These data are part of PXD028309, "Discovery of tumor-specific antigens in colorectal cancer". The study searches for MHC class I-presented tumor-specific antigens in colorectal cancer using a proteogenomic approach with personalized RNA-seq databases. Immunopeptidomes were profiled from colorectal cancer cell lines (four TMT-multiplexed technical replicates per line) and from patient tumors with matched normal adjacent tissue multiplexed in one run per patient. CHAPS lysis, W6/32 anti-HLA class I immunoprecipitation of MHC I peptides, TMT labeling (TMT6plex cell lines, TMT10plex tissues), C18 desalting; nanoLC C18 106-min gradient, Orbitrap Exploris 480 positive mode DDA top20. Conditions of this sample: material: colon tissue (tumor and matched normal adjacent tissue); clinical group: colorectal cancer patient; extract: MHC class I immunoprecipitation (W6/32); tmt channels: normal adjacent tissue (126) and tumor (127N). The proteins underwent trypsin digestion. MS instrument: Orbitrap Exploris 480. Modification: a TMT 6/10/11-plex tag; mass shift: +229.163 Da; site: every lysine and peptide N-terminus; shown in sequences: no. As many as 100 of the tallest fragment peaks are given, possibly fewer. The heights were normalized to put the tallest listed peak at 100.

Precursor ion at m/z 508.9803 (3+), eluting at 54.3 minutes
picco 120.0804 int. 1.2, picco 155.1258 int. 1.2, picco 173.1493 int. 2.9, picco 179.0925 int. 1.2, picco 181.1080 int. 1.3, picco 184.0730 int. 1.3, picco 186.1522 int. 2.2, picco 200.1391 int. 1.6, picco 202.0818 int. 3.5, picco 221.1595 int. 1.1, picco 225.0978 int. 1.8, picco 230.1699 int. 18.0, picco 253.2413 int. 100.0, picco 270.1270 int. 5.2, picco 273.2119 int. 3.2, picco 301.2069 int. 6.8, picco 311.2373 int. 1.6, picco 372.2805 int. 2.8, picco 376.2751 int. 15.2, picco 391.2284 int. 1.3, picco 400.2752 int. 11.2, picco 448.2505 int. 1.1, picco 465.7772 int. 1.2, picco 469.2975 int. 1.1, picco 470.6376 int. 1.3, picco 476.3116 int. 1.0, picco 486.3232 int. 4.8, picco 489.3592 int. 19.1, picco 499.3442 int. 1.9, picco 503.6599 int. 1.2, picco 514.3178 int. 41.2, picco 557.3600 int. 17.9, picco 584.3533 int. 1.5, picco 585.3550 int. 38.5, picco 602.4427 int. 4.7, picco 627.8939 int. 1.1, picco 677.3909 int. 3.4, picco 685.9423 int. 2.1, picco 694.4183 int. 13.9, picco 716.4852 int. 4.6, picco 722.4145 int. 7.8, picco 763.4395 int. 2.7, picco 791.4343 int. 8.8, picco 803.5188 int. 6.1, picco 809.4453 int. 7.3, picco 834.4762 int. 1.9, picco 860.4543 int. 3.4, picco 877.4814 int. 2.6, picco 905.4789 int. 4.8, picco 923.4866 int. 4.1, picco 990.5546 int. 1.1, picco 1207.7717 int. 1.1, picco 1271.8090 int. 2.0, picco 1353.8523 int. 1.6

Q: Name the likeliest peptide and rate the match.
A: AVNAHSNILK, high

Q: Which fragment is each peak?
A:
376.2751 → y1
489.3592 → y2
602.4427 → y3
716.4852 → y4
803.5188 → y5
301.2069 → b1
400.2752 → b2
514.3178 → b3
585.3550 → b4
722.4145 → b5
809.4453 → b6
923.4866 → b7
791.4343 → b6-H2O
905.4789 → b7-H2O
273.2119 → a1
372.2805 → a2
486.3232 → a3
557.3600 → a4
694.4183 → a5
184.0730 → SN-H2O internal
202.0818 → SN internal
225.0978 → HS internal
230.1699 → intact tag